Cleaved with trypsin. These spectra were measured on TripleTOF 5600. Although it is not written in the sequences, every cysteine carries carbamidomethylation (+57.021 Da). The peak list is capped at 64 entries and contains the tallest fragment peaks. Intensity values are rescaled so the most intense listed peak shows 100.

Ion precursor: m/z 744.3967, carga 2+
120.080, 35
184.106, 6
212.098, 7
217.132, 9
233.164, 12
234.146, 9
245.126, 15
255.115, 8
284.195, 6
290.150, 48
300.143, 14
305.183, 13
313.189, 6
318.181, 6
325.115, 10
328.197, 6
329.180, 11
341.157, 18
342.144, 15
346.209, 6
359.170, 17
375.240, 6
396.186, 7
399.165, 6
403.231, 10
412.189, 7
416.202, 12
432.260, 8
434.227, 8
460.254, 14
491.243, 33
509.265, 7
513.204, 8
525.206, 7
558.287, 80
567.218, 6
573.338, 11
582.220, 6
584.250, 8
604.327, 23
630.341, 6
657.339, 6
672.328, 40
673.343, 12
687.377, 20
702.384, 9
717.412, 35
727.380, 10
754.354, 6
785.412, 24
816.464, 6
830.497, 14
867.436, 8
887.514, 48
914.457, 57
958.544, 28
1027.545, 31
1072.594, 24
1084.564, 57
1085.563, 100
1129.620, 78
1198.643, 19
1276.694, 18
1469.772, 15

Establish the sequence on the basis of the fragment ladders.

The uncharged mass of the precursor at m/z 744.3967 (2+) is 1486.779 Da.

y ions read from the C-terminal end; the starting point is water plus a proton (19.018):
y2 234.146: +215.128 = possibly K + S (order not shown)
y3 305.183: +71.037 = A
y4 434.227: +129.044 = E
y5 491.243: +57.016 = G
y6 604.327: +113.084 = L/I
y7 717.412: +113.085 = L/I
y8 830.497: +113.085 = L/I
y9 887.514: +57.017 = G
y10 958.544: +71.030 = A
y11 1072.594: +114.050 = N
y12 1129.620: +57.026 = G
y13 1276.694: +147.074 = F
Final y -> MH+: 211.09 = possibly N + P (order not shown)

Together the steps give (211.09 Da)FGNAGLLLGEA(215.128 Da), with each open stretch written as its mass. L = Leu or Ile.

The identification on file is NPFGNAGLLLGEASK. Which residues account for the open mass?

211.09 = NP (calculated 211.096)
215.128 = SK (calculated 215.127)
Calculated mass 1486.778 Da; observed 1486.779 Da.

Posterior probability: 0.99
Labelled peaks:
| m/z | ion |
|---|---|
| 1129.62 | y12 |
| 887.51 | y9 |
| 717.41 | y7 |
| 120.08 | F immonium |
| 491.24 | y5 |
| 958.54 | y10 |
| 1072.59 | y11 |
| 604.33 | y6 |
| 687.38 | y14²⁺ |
| 1276.69 | y13 |
| 341.16 | b3-H2O |
| 359.17 | b3 |
| 342.14 | b3-NH3 |
| 830.50 | y8 |
| 305.18 | y3 |
| 234.15 | y2 |
| 513.20 | b5-NH3 |
| 584.25 | b6-NH3 |
| 434.23 | y4 |
| 867.44 | b9-NH3 |
| 399.17 | b4-NH3 |
| 284.20 | internal GLL |
| 184.11 | a2 |
| 754.35 | b8-NH3 |
| 630.34 | y13-NH3²⁺ |